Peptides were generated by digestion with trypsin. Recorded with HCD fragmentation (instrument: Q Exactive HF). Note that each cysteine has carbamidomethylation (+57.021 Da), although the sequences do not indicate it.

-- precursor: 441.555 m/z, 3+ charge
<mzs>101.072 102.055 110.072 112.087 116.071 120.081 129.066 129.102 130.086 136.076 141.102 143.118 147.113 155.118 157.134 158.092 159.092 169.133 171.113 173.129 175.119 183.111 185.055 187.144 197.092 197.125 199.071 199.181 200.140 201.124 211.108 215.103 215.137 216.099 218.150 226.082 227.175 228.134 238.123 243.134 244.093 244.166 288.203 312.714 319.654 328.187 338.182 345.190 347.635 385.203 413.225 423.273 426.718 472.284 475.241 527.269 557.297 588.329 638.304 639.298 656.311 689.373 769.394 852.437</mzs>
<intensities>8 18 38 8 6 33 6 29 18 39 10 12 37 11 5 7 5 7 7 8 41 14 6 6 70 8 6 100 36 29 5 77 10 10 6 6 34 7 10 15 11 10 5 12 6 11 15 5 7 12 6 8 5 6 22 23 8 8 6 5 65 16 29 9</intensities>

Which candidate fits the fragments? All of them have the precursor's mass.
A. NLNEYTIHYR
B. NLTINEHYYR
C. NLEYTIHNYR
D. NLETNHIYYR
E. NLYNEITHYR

A

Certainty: 99%
Peak annotations:
- 175.119: y1
- 136.076: Imm-Y
- 110.072: Imm-H
- 200.140: a2
- 475.241: y3
- 102.055: Imm-E
- 689.373: y5
- 338.182: y2
- 238.123: y3²⁺
- 852.437: y6
- 112.087: Imm-R-NH3
- 588.329: y4
- 158.092: y1-NH3
- 228.134: b2
- 211.108: b2-NH3
- 426.718: y6²⁺
- 345.190: y5²⁺